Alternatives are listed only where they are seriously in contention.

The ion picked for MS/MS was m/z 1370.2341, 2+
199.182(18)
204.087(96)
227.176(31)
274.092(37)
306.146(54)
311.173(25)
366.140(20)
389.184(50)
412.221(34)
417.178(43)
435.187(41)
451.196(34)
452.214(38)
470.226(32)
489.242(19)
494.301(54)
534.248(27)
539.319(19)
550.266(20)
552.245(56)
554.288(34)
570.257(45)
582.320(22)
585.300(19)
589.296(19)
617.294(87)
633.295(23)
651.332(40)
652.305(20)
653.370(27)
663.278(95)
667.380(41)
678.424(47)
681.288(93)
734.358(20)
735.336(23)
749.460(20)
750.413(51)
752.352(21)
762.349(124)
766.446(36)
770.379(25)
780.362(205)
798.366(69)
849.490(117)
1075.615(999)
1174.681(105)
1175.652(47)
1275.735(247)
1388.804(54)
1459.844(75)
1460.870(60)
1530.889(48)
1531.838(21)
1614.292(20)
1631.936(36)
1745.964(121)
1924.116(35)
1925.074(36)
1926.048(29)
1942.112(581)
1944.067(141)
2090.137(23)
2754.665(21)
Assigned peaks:
306.146,TGF internal
311.173,PVN internal
412.221,PVNT internal
417.178,b4-18
435.187,b4
494.301,y4
582.320,PQTAAL internal
678.424,y6
681.288,b6-18
749.460,y7
780.362,b7-18
798.366,b7
1075.615,y10
1174.681,y11
1275.735,y12
1388.804,y13
1459.844,y14
1530.889,y15
1631.936,y16
1745.964,y17
1924.116,y19-18
1925.074,y19-17
1942.112,y19
Candidate sequences:
  ETGFYTVPVNTAALTVPQTAALALYK (0.99)
Calculated monoisotopic mass: 2738.4531 Da | Precursor error: +0.2 ppm | From protein: Uncharacterized protein si:ch211-183d21.1 (si:ch211-183d21.1, A0AC58ISJ4)

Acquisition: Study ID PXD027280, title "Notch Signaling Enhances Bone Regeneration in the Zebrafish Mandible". Taxonomy: Danio rerio. The sample: material: regenerating mandible tissue. Digestion was done with trypsin. Instrument: Q Exactive HF. Charge deconvolution was applied to those fragments whose charge was readable.